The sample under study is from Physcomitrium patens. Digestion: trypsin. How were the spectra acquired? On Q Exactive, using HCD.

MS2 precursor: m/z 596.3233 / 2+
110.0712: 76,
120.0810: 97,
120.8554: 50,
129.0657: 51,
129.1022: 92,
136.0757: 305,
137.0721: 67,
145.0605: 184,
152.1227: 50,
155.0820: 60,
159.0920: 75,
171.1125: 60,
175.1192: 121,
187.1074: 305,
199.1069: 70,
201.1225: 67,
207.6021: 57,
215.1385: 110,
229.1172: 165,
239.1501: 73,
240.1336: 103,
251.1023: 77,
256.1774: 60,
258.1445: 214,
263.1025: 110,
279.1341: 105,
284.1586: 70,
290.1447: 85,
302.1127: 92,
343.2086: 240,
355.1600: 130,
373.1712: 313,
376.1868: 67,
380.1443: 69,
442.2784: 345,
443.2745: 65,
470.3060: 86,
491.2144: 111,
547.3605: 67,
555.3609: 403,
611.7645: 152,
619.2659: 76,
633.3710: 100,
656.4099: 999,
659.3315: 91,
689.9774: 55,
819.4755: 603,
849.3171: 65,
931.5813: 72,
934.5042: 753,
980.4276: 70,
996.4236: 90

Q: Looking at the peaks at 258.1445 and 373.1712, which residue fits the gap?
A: They sit 115.0267 apart, and that matches aspartate (D) (residue mass 115.0269).

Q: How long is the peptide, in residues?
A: 11 residues.

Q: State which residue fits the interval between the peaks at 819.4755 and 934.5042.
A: Subtraction gives 115.0287, which matches the residue mass of aspartate (D) (115.0269).

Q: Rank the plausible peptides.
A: SGLDYTIVRPA - 99%

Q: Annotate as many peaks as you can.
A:
136.0757	Imm-Y
145.0605	b2
171.1125	internal GL
187.1074	y2
201.1225	internal LD-CO
215.1385	internal TI
229.1172	internal LD
240.1336	b3-H2O
256.1774	internal VR
258.1445	b3
343.2086	y3
355.1600	b4-H2O
373.1712	b4
380.1443	internal DYT
442.2784	y4
470.3060	internal TIVR
555.3609	y5
619.2659	b6-H2O
656.4099	y6
819.4755	y7
934.5042	y8

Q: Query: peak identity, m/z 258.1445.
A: m/z 258.1445 is due to b3, that is, the first 3 residues (SGL), charge 1+.

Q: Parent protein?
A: NAD(P)-binding domain-containing protein (LOC112292593, A0A7I4F661), residues 598 to 608.

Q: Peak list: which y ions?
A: y2, y3, y4, y5, y6, y7 and y8.

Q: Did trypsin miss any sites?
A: None present.